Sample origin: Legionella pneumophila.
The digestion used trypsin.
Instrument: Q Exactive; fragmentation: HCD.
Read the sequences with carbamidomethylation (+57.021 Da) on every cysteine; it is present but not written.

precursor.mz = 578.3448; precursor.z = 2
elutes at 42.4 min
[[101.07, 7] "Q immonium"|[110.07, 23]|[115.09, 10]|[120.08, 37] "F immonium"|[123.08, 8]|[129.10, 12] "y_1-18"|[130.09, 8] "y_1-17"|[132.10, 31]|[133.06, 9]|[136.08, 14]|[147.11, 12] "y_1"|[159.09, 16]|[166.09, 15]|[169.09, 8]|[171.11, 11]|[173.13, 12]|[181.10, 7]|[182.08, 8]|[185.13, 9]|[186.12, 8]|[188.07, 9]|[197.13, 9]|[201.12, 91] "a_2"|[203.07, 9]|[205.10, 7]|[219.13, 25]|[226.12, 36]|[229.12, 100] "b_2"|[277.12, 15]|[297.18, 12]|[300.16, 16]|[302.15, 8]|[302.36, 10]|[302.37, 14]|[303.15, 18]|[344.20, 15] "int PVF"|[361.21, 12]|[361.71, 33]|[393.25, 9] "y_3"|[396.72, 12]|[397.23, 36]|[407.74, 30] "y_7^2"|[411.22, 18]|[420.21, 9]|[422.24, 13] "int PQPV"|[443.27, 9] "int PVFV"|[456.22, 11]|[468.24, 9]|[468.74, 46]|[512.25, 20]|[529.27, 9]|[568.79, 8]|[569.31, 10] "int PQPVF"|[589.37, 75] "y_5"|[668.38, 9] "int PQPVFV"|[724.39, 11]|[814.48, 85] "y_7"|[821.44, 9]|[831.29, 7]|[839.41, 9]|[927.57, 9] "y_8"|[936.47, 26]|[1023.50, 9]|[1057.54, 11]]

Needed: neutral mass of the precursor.
The m/z less the proton mass (1.00728), all multiplied by 2, is 1154.675 Da.

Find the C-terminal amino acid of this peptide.
Lysine, symbol K.

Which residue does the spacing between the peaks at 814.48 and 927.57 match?
Between the peaks lies a gap of 113.09, matching leucine or isoleucine (L/I), for which the residue mass is 113.08.

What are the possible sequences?
DLLPQPVFVK
P(correct): 98%